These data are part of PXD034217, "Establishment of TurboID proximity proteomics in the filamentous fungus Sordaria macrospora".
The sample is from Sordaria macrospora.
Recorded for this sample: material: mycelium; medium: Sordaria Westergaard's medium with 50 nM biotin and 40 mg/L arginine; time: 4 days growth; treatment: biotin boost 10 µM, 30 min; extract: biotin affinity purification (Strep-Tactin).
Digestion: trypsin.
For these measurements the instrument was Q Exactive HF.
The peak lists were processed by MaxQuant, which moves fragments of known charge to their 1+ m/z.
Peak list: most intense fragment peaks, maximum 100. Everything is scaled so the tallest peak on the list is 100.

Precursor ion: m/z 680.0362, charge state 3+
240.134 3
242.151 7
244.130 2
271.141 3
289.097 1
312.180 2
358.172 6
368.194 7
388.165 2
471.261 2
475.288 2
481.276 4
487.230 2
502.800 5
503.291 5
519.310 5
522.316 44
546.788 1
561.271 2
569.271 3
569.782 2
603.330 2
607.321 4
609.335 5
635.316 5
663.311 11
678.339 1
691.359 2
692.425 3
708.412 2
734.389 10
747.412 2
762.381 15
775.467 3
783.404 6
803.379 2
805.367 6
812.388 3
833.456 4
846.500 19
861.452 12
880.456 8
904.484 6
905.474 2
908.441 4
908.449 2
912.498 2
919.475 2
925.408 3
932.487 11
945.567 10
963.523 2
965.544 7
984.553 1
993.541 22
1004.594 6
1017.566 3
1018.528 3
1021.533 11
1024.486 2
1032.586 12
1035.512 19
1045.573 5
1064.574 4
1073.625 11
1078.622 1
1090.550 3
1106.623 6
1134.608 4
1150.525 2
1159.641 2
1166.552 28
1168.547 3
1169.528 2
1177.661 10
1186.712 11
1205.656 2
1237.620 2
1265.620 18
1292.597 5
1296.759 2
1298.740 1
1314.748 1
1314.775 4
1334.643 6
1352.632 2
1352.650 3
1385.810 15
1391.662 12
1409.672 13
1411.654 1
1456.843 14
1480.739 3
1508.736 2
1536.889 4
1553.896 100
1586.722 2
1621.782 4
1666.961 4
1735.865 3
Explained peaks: 503.291 [y5] | 663.311 [y6 +C(cam)] | 762.381 [y7 +V] | 861.452 [y8 +V] | 932.487 [y9 +A] | 1045.573 [y10 +L] | 734.389 [y14^2+] | 912.498 [y17^2+ +AER] | 783.404 [b7] | 880.456 [b8 +P] | 993.541 [b9 +I] | 1106.623 [b10 +L] | 1177.661 [b11 +A] | 1159.641 [b11-18] | 965.544 [a9] | 1078.622 [a10]
Candidate sequences:
1) LTAERPDPILAVVC(cam)GAVT(fo)K (prob. 0.80)
2) anything else (prob. 0.20)